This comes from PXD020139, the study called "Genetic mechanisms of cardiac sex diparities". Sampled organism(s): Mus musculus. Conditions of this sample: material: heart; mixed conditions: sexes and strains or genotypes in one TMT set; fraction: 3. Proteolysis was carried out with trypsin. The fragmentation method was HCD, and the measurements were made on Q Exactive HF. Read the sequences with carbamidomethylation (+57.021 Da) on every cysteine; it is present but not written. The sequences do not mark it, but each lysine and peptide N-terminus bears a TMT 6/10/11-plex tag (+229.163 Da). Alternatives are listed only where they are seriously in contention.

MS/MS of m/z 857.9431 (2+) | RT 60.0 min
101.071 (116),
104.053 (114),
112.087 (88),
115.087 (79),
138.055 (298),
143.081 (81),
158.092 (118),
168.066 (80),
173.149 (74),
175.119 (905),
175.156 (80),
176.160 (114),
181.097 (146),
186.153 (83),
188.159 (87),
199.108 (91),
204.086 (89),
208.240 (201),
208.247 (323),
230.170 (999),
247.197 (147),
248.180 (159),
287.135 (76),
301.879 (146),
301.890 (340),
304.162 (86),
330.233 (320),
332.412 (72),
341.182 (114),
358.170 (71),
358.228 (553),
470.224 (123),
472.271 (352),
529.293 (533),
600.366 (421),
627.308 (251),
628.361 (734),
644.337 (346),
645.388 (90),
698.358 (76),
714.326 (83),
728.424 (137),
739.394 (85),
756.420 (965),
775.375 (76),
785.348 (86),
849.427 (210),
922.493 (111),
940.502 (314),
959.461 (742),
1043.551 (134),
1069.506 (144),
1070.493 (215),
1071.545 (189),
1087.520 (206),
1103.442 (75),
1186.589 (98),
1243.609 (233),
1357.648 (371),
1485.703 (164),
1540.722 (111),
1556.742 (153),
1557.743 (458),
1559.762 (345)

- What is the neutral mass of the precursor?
  1713.872 Da, where the mass equals 2 times (m/z − 1.00728).

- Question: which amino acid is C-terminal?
  Arginine (R).

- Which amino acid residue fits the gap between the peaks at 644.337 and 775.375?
  The residue mass of methionine (M) is 131.040, which matches the gap of 131.038.

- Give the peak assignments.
  y_1 +R 175.12
y_2 +E 304.16
y_6 644.34
y_7 +M 775.38
y_9 +PS 959.46
y_10 +Q 1087.52
y_11 +V 1186.59
y_12 +G 1243.61
y_13 +N 1357.65
b_1 +Q 358.23
b_2 +N 472.27
b_3 +G 529.29
b_4 +V 628.36
b_5 +Q 756.42
b_7 +PS 940.50
b_8 +M 1071.55
y_1-NH3 158.09
y_2-NH3 287.14
y_3-NH3 358.17
y_6-NH3 627.31
y_10-H2O 1069.51
y_10-NH3 1070.49
b_5-NH3 739.39
b_7-H2O 922.49
a_1 330.23
a_4 600.37
a_5 728.42
a_8 1043.55
p-NH3 2+ 849.43
internal-AA-CO 115.09
internal-AA 143.08
internal-PT-H2O 181.10
internal-PT 199.11
internal-PTAA 341.18
internal-PTAAE 470.22
imm Q 101.07
imm M 104.05
imm R-NH3 112.09
whole tag 230.17

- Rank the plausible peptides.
  QNGVQPSMPTAAER
Probability correct: 99%

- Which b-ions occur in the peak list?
  b1, b2, b3, b4, b5, b7 and b8.